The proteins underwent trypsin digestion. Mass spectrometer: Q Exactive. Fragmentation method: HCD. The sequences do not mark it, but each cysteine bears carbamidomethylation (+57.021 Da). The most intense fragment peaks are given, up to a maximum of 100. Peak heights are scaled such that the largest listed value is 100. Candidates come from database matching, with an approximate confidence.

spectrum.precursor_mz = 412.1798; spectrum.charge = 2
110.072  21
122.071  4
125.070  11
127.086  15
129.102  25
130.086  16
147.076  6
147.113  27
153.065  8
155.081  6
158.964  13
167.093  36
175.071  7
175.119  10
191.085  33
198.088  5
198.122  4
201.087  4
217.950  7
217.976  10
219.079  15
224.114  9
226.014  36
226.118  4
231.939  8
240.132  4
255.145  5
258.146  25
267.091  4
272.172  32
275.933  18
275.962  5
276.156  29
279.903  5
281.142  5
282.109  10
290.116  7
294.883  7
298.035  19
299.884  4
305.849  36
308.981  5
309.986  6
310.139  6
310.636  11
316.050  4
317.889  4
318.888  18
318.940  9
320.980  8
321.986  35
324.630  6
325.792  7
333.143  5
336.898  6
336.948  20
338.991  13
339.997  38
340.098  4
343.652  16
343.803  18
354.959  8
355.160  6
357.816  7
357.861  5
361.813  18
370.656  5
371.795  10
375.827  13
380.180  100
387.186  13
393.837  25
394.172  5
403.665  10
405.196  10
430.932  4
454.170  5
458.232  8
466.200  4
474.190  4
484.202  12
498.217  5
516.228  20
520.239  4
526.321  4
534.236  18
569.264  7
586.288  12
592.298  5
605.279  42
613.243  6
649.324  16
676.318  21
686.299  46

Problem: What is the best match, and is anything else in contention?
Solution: M(ox)AAEEEK [near certain, 99%]

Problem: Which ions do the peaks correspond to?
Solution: {"prec-CH4SO++": 380.180, "y5": 605.279, "a2": 191.085, "y2": 276.156, "y1": 147.113, "y2-H2O": 258.146, "y1-H2O": 129.102, "y6": 676.318, "y4-H2O": 516.228, "y4": 534.236, "y1-NH3": 130.086, "b2": 219.079, "y3-H2O": 387.186, "b5-CH4SO": 484.202, "prec-NH3++": 403.665, "y3": 405.196, "b3": 290.116, "b2-CH4SO": 155.081, "b6-CH4SO": 613.243, "b4-CH4SO": 355.160, "b3-CH4SO": 226.118}

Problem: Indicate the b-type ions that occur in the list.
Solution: b2 and b3.

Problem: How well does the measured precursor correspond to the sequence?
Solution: That is an error of +2.6 ppm, since the calculated m/z is 412.1787.

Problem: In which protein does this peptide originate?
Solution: Adenylosuccinate lyase (ADSL, P30566), residues 76 to 82.

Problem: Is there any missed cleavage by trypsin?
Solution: Count: 0.